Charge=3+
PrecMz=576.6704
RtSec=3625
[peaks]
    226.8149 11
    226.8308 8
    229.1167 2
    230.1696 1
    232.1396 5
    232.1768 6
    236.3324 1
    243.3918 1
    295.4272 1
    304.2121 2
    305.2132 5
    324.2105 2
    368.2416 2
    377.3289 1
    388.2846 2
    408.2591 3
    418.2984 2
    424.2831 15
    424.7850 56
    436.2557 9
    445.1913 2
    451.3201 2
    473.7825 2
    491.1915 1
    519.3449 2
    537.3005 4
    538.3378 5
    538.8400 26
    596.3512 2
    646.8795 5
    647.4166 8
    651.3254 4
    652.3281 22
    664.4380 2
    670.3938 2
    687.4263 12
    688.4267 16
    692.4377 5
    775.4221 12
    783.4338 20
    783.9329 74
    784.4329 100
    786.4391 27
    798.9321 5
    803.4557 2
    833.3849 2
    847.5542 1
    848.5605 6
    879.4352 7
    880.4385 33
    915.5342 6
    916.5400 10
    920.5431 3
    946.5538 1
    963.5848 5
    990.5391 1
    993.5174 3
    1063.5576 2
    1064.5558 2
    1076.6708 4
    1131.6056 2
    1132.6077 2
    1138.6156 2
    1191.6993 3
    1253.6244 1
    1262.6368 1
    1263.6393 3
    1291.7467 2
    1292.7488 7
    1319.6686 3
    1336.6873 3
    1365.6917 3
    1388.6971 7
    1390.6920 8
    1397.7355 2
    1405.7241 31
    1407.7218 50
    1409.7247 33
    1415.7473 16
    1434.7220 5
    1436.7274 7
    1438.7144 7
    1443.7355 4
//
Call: [TMTpro]-MTDLDLAGK[TMTpro]R (confident, 99%)
Molecular formula: C62[13C]14H132N16[15N]4O22S | Mass error: -0.2 ppm | Explained intensity: 27% | Backbone bonds with an ion: 8 of 9 | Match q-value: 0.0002 | Neutral mass: 1726.989 Da
What each peak is: 304.2121 y2 2+, 305.2132 tag ion, 324.2105 y3-NH3 2+, 368.2416 y4 2+, 408.2591 a1, 424.7850 y5 2+, 436.2557 b1, 445.1913 internal-TDLD, 473.7825 y6-NH3 2+, 537.3005 b2, 538.8400 y7 2+, 596.3512 y8 2+, 646.8795 y9 2+, 647.4166 y3-NH3, 652.3281 b3, 664.4380 y3, 848.5605 y5, 880.4385 b5, 946.5538 y6-NH3, 963.5848 y6, 993.5174 b6, 1064.5558 b7, 1076.6708 y7, 1191.6993 y8, 1292.7488 y9

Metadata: Proteolysis was carried out with trypsin. The instrument used was Orbitrap Fusion Lumos.